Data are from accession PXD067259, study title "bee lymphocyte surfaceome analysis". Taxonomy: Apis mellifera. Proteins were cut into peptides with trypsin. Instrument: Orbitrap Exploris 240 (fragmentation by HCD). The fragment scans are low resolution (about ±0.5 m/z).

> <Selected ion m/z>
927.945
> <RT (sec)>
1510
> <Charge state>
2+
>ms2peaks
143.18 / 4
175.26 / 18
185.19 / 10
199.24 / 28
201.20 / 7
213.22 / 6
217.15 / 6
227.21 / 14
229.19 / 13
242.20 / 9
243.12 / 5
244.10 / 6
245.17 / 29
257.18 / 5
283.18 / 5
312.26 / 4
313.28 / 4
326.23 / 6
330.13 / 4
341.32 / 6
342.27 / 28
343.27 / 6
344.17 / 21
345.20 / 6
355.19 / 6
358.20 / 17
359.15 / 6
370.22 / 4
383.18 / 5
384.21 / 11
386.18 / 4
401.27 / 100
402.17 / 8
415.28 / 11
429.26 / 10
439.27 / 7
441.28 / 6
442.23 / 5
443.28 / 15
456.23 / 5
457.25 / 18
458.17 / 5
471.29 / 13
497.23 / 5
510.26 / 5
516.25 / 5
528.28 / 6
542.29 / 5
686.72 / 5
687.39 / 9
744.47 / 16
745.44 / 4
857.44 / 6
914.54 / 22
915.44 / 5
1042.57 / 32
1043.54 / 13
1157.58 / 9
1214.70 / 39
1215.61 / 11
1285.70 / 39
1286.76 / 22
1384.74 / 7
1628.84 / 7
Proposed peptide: ILDEVAGDGAGLGGNDPER (secure)
Modified residues: none | Chemical formula: C76H123N23O31 | Theoretical neutral mass: 1853.8755 Da | Cleavages seen: 14 of 18 | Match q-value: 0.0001 | From protein: Microtubule-actin cross-linking factor 1 isoform X1 (LOC408779, A0A7M7MKD6) | Measured neutral mass: 1853.875 Da | Residues the ladder does not order: G9-A10, G14-N15, P17-E18
Explained peaks: y1 at 175.26 | a2 at 199.24 | b2 at 227.21 | b3 at 342.27 | y3-H2O at 383.18 | y3-NH3 at 384.21 | y3 at 401.27 | y3 isotope at 402.17 | a4 at 443.28 | b4 at 471.29 | y4 at 516.25 | y6 at 687.39 | y7 at 744.47 | y7 isotope at 745.44 | y8 at 857.44 | y9 at 914.54 | y9 isotope at 915.44 | y11 at 1042.57 | y11 isotope at 1043.54 | y12 at 1157.58 | y13 at 1214.70 | y13 isotope at 1215.61 | y14 at 1285.70 | y14 isotope at 1286.76 | y15 at 1384.74 | y17 at 1628.84